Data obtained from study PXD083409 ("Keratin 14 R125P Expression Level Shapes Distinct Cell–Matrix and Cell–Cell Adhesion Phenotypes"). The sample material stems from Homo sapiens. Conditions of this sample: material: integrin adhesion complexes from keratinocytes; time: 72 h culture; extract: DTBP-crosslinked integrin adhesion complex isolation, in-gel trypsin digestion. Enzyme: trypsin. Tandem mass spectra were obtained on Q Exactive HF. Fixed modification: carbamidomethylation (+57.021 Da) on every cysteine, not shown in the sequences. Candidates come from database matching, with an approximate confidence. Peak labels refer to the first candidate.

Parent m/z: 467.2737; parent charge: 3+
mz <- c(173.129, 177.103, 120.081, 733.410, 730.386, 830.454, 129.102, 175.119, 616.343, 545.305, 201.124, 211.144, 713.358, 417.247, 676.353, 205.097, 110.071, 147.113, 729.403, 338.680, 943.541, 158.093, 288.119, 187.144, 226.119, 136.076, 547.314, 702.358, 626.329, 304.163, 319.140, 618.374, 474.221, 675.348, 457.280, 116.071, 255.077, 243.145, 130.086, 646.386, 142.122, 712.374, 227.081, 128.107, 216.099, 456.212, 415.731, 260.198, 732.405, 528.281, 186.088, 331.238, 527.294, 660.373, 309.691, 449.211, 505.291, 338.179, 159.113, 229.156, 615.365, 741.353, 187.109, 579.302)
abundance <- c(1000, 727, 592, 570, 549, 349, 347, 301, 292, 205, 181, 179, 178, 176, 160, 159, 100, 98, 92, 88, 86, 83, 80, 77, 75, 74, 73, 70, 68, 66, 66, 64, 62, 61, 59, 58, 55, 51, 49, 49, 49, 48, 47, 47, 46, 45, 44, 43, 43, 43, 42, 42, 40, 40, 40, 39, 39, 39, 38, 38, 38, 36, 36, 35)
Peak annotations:
ion	m/z
y1 +K	147.113
y3 +W[+15.9949]R	505.291
y4 +L	618.374
y4++	309.691
y5 +D	733.410
y6 +P	830.454
y6++	415.731
y7 +L	943.541
b4	457.280
y1-H2O	129.102
y1-NH3	130.086
a2	187.144
Best hit: LTNKLPDLW[+15.9949]RK
Conf.: leaning, 75%
Competing matches: n/a
Measured neutral mass: 1398.799 Da